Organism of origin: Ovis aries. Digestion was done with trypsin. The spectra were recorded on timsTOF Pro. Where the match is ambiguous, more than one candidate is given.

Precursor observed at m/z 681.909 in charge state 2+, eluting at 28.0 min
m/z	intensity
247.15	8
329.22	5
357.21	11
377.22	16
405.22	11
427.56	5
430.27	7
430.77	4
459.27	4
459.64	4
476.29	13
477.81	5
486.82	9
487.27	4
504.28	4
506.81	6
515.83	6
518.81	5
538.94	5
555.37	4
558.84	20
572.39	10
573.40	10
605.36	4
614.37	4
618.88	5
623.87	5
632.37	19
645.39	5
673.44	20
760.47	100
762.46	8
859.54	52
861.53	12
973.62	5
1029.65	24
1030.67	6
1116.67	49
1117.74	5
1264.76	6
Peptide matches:
  VFSGLVSTGLKVR (99%)
Chemical formula: C62H107N17O17; Monoisotopic mass: 1361.8031 Da; Share of listed intensity explained: 72%; Measured neutral mass: 1361.803 Da; Order not shown by the fragments: G9-R13
Annotation:
ion	m/z
b2	247.15
internal SGLV	357.21
internal FSGL	405.22
y8++	430.27
y9-H2O++	477.81
y9++	486.82
b5	504.28
y10-NH3++	506.81
y5-NH3	555.37
y11++	558.84
y5	572.39
y12-NH3++	623.87
y12++	632.37
y6	673.44
y7	760.47
y8	859.54
y10	1029.65
y11	1116.67